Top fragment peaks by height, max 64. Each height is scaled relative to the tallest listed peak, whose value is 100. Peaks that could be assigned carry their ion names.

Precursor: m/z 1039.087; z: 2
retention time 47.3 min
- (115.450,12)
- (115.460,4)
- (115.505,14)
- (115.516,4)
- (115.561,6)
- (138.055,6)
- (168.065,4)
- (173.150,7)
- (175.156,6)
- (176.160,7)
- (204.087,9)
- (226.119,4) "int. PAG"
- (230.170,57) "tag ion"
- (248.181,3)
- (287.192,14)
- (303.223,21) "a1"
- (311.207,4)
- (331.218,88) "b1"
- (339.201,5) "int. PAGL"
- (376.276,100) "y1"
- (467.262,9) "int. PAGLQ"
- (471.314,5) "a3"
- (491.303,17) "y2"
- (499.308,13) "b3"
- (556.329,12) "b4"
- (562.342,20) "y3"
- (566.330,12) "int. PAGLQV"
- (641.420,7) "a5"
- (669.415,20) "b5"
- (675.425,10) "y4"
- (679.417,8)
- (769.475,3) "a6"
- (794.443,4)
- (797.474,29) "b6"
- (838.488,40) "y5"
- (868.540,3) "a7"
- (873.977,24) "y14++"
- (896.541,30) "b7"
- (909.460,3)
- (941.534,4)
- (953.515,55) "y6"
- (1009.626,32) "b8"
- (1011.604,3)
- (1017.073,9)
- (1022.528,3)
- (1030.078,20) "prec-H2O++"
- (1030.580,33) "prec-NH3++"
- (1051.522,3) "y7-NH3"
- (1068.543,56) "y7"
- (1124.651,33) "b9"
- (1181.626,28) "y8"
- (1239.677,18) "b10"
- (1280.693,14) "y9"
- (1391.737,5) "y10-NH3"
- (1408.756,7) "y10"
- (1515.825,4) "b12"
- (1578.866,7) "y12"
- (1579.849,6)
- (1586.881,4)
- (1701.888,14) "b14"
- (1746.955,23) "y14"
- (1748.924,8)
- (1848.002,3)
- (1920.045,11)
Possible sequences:
* [TMT6plex]-TPAGLQVLN[Deamidated]DYLADK[TMT6plex] | 99%
Elemental formula: C88[13C]8H155N19[15N]2O29
Theoretical neutral mass: 2076.1509 Da
Intensity explained: 84%
Neutral mass: 2076.159 Da
Residues the ladder does not order: P2-A3

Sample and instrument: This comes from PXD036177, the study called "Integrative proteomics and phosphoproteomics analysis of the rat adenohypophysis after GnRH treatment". The sample derives from Rattus norvegicus. Enzyme used for proteolysis: trypsin. Spectra from Q Exactive HF, fragmentation method HCD.